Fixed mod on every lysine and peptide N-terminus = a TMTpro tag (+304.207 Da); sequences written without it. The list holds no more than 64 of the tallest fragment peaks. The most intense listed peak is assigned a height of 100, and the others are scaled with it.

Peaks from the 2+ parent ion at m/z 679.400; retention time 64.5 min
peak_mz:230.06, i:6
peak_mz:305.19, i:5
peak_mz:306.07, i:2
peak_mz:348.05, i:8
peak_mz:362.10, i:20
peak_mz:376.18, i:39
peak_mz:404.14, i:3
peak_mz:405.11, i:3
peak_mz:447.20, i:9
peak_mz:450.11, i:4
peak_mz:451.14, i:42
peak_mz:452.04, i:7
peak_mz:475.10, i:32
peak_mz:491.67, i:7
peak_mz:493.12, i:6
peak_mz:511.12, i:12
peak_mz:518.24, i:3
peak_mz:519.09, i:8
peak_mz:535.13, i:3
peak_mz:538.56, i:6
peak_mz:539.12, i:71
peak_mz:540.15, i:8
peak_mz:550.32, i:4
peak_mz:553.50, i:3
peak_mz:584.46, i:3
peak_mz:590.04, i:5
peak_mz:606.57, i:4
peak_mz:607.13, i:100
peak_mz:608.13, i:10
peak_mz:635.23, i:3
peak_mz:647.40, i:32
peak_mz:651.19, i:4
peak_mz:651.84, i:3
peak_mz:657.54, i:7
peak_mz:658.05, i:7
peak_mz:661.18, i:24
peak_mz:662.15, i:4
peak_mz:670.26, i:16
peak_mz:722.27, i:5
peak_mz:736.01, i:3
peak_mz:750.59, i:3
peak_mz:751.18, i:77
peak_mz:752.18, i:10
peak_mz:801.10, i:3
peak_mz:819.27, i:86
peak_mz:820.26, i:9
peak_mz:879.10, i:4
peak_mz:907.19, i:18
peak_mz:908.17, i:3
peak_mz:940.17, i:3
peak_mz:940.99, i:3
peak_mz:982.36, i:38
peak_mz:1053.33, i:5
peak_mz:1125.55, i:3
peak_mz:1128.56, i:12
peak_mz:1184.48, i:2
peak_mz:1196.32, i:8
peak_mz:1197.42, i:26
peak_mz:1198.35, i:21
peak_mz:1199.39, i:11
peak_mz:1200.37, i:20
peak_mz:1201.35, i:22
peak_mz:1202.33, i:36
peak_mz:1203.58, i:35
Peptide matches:
1. AYPN[Deamidated]GVK	very high
Modified residues: deamidation on N4 | Molecular formula: C50[13C]14H102N10[15N]4O17 | Calculated mass: 1356.7898 Da | Share of listed intensity explained: 58% | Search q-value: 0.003
Ions assigned: {"y1": 451.14, "y2": 550.32, "y3": 607.13, "y4": 722.27, "y4 2+": 362.10, "y5": 819.27, "y6": 982.36, "y6 2+": 491.67, "b1": 376.18, "b2": 539.12, "b4": 751.18, "b6": 907.19, "a1": 348.05, "a2": 511.12, "precursor-H2O 2+": 670.26, "y1 iso1": 452.04, "b2 iso1": 540.15, "b4 iso1": 752.18, "y5 iso1": 820.26, "b6 iso1": 908.17}

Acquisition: The sample is from Bacillus phage SPO1. The sample: material: phage-infected cell lysate; extract: soluble protein after heat treatment (PISA); multiplexed conditions: buffer control, 3′3′-cGAMP 200 µM, 3′3′-cGG 200 µM; heat gradient 48–58 °C. Digestion enzyme: trypsin. The mass spectrometer used was Orbitrap Eclipse, with CID as the fragmentation method. Fragments were measured at unit resolution, so match them within 0.5 m/z.